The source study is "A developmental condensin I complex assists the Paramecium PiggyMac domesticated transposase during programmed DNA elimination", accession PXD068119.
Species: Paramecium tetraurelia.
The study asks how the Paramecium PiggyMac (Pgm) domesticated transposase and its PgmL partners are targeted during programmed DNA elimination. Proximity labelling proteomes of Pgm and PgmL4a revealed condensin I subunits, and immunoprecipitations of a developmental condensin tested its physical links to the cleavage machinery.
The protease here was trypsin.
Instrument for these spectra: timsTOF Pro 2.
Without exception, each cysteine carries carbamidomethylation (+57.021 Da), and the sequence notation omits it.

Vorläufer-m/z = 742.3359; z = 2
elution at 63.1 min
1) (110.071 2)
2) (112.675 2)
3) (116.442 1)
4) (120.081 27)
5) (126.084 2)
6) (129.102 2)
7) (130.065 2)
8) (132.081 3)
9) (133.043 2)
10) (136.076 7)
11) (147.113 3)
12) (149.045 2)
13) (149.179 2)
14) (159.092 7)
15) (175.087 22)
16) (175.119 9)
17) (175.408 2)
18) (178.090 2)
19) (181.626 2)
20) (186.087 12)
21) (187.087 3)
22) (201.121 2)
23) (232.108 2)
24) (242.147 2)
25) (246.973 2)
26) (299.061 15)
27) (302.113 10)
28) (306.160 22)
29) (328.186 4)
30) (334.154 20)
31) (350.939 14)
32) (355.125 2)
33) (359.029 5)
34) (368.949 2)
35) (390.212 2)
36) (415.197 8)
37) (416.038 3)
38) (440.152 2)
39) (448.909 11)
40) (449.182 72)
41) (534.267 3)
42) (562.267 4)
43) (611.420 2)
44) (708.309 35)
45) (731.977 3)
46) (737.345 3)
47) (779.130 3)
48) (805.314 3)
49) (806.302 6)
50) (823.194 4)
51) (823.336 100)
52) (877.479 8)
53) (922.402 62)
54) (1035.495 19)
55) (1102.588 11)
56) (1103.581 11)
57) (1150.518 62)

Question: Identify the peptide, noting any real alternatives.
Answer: FWDLVN(deam)GTCTNR (confidence 99%)

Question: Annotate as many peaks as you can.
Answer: 120.081 (F immonium), 133.043 (C(cam) immonium), 159.092 (W immonium), 175.119 (y1), 302.113 (WD internal), 306.160 (a2), 328.186 (DLV internal), 334.154 (b2), 390.212 (y3), 415.197 (WDL internal), 449.182 (b3), 562.267 (b4), 708.309 (y6), 806.302 (y7-NH3), 823.336 (y7), 922.402 (y8), 1035.495 (y9), 1150.518 (y10)

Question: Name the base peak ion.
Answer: The ion observed at m/z 823.336 is y7. It represents the last 7 residues (NGTCTNR), charge 1+.

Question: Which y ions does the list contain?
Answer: y1, y3, y6, y7, y8, y9 and y10.

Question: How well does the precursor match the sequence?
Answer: The error is +0.7 ppm relative to the theoretical m/z of 742.3354.

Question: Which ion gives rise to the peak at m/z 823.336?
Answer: The peak at m/z 823.336 is assigned to y7, which represents the last 7 residues (NGTCTNR), charge 1+.